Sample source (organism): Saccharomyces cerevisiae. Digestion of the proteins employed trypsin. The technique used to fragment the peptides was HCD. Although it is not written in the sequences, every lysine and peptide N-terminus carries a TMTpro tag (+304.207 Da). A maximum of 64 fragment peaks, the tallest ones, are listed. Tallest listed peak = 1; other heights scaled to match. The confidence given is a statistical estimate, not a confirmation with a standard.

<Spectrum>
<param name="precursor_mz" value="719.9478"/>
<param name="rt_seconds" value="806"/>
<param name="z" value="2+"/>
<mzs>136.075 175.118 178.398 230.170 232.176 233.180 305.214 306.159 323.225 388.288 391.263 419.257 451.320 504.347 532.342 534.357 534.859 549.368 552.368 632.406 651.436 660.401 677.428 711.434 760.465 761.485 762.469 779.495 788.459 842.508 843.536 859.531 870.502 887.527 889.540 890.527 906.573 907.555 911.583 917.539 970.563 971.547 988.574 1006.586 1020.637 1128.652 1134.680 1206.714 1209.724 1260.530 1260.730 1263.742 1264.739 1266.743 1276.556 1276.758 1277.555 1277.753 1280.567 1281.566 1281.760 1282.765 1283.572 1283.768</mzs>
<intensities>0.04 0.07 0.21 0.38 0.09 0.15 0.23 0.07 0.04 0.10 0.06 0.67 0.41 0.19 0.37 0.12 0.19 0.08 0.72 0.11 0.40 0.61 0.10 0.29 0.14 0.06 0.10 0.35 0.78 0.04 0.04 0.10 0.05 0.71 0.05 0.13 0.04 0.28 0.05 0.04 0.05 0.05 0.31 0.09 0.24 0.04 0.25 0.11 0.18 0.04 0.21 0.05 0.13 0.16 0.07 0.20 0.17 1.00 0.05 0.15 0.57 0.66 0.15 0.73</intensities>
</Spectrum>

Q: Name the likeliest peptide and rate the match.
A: NLQQVTK, 0.99

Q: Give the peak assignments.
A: 788.46 b4 | 552.37 y2 | 887.53 b5 | 419.26 b1 | 660.40 b3 | 451.32 y1 | 651.44 y3 | 532.34 b2 | 779.50 y4 | 988.57 b6 | 711.43 parent-17^2 | 907.56 y5 | 1020.64 y6 | 305.21 whole tag | 504.35 a2 | 760.47 a4 | 890.53 y5-17 | 534.36 y2-18 | 632.41 a3 | 762.47 y4-17 | 859.53 a5 | 391.26 a1 | 761.49 y4-18 | 970.56 b6-18 | 870.50 b5-17 | 971.55 b6-17 | 889.54 y5-18